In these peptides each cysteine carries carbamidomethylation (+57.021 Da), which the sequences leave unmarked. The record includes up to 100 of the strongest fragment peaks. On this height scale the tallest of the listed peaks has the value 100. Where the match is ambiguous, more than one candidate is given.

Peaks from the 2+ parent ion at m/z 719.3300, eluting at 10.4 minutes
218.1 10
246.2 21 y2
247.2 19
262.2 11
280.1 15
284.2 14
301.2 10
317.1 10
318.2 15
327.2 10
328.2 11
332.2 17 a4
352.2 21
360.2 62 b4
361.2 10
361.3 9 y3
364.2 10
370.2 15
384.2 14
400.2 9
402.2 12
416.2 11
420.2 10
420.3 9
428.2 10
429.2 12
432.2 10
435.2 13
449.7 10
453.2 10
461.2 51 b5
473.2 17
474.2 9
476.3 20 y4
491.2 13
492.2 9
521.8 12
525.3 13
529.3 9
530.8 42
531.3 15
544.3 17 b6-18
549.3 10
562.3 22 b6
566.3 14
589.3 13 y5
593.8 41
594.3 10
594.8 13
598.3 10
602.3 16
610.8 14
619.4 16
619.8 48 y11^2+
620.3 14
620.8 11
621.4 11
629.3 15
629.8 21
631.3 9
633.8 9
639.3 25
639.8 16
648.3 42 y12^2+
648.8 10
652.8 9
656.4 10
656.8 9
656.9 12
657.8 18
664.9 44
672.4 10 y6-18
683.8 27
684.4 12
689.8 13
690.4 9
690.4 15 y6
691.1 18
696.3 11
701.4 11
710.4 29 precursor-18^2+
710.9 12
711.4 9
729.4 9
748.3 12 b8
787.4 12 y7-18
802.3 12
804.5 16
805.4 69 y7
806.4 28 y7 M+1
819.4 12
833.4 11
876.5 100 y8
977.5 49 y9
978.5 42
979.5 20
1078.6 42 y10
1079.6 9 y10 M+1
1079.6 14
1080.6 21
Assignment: AAGCTTADTIDDVK
Posterior probability: 99%
PTMs: only the fixed ones | Calculated mass: 1436.6453 Da | Intensity explained: 38% | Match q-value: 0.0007 | Protein: Myosin-3 (MYO3, P36006) | Residues: 258-271 | Species: Saccharomyces cerevisiae | Precursor neutral mass: 1436.645 Da

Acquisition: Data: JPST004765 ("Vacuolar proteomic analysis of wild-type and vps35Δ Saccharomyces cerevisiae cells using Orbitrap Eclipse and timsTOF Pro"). Sample source (organism): Saccharomyces cerevisiae. Conditions of this sample: strain: BY4741; material: isolated vacuoles; genotype: vps35 deletion; time: stationary phase. Proteins were cut into peptides with trypsin. Fragments were measured at unit resolution, so match them within 0.5 m/z.